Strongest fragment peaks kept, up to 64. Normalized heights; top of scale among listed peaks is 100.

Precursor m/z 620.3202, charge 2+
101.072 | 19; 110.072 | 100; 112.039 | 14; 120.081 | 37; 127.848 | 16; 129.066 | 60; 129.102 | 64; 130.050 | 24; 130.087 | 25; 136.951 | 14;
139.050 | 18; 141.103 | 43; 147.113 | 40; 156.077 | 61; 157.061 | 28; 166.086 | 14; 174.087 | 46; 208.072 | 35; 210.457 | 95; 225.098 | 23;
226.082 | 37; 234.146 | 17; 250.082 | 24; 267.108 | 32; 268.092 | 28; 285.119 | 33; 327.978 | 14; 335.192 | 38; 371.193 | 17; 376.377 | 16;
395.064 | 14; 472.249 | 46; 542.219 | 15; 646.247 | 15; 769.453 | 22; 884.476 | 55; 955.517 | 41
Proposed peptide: [Acetyl]-NQADALIHSTK
Chance of being right: 0.80
Measured neutral mass: 1238.626 Da
Peak identities: 101.072 = imm Q, 110.072 = imm H, 129.066 = a1, 129.102 = y1-H2O, 130.087 = y1-NH3, 147.113 = y1, 157.061 = b1, 225.098 = int. HS, 267.108 = b2-H2O, 268.092 = b2-NH3, 285.119 = b2, 335.192 = y3, 371.193 = int. ADAL, 472.249 = y4, 542.219 = b5, 769.453 = y7, 884.476 = y8, 955.517 = y9

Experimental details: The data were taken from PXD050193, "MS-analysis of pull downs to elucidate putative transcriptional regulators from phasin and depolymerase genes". The analysed material came from Cupriavidus necator H16. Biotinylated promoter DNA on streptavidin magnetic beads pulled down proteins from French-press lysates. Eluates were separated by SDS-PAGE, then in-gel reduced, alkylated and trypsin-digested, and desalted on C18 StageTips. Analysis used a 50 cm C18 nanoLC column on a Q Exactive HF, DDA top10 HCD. Sample details: strain: Re2058/pCB113 (derived from H16); material: promoter pull-down eluate from crude protein extract; medium: mineral salts medium with canola oil and urea; treatment: promoter DNA pull-down. Proteolysis was carried out with trypsin. Instrument: Q Exactive HF. The peak lists were processed by MaxQuant, which moves fragments of known charge to their 1+ m/z.